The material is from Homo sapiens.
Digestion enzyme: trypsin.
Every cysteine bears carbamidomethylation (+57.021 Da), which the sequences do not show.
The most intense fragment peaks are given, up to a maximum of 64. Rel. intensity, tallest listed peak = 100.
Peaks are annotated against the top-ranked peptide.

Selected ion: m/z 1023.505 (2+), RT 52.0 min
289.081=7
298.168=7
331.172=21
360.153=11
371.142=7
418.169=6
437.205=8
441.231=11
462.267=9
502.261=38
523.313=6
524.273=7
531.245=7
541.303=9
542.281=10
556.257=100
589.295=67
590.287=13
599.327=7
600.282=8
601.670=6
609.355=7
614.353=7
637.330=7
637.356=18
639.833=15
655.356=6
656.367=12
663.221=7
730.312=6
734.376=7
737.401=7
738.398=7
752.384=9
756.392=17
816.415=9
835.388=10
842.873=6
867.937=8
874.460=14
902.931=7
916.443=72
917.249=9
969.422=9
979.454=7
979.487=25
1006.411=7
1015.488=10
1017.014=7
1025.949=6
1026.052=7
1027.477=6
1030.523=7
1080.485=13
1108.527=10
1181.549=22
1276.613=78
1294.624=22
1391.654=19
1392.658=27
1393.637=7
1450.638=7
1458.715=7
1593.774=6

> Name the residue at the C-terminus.
Arginine, i.e. R.

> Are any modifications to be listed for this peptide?
No modifications to list.

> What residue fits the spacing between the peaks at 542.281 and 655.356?
A residue mass of 113.084, that of leucine or isoleucine (L/I), matches the observed gap of 113.075.

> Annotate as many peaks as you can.
y4 at 502.261, y5 at 589.295, y7 at 816.415, y8 at 979.487, y9 at 1108.527, y10++ at 590.287, y11 at 1276.613, y12 at 1391.654, y16++ at 916.443, b4 at 441.231, b5 at 542.281, b6 at 655.356, b5-H2O at 524.273, b6-H2O at 637.356, b7-H2O at 752.384, internal PETLD at 556.257, y12 iso1 at 1392.658

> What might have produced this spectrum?
TLPETLDPAEYNISPETR, very strong

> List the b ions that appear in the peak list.
b4, b5 and b6.